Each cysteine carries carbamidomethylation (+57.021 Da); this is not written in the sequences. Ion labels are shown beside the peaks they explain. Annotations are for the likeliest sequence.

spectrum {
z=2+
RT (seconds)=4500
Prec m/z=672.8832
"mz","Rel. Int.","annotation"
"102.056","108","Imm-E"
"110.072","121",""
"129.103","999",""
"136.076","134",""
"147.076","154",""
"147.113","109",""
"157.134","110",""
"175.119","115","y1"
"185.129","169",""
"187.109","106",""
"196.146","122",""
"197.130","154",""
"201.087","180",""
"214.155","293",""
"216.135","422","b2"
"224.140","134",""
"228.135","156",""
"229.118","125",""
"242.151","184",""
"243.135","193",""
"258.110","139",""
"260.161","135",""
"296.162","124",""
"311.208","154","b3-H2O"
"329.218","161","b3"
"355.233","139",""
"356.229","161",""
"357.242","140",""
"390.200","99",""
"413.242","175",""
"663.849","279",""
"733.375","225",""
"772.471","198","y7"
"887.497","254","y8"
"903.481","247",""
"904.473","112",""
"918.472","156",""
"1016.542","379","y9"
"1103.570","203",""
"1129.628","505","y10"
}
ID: SKLEDSLNIVAR
Certainty: 90%
Not ruled out: none
PTMs: none; Error: +8.2 ppm; Share of listed intensity explained: 28%; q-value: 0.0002; Protein: CEP250 coiled coil domain-containing protein (NEMVEDRAFT_v1g165346, A7S1K9); Precursor neutral mass: 1343.752 Da; Stretches of unproven order: S1-K2, S6-A11

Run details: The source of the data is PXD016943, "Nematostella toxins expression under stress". The sample derives from Nematostella vectensis. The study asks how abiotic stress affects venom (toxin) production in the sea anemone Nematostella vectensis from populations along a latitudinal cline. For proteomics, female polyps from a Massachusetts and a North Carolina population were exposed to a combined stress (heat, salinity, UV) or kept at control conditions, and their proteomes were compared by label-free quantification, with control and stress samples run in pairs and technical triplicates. The digestion used trypsin. Recorded with HCD fragmentation (instrument: Q Exactive).